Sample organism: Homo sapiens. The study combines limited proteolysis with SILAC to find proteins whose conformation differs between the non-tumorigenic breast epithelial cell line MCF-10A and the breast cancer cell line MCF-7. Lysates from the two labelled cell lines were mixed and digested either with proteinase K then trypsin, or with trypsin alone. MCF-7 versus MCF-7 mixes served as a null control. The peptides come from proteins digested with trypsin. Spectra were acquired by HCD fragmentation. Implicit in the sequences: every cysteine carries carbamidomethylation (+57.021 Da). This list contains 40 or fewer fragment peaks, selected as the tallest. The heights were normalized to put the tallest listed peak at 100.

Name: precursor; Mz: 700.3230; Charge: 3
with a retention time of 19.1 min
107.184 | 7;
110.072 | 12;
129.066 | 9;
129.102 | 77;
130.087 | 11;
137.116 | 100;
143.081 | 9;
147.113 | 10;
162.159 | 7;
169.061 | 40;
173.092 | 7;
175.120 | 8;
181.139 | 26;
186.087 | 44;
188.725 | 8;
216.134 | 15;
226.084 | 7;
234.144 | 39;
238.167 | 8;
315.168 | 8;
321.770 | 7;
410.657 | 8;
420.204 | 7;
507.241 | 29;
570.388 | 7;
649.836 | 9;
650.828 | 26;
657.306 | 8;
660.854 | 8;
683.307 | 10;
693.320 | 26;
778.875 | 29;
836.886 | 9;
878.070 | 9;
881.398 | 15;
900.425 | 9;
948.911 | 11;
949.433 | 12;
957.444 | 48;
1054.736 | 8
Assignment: GQNQDYRGGKNSTWSGESK
Certainty: 99%
Mods: none
Elemental formula: C86H131N29O33
Neutral mass: 2097.947 Da
Order taken from the database: G1-Q2, Q4-D5, Y6-N11, S12-T13, G16-E17
What each peak is:
y(1)-H2O+	129.102
y(1)-NH3+	130.087
y(1)+	147.113
b(2)-NH3+	169.061
y(3)-H2O++	173.092
b(2)+	186.087
y(2)-H2O+	216.134
y(2)+	234.144
y(4)+	420.204
y(5)+	507.241
y(6)+	693.320
y(14)++	778.875
y(8)+	881.398
y(16)++	900.425
y(17)++	957.444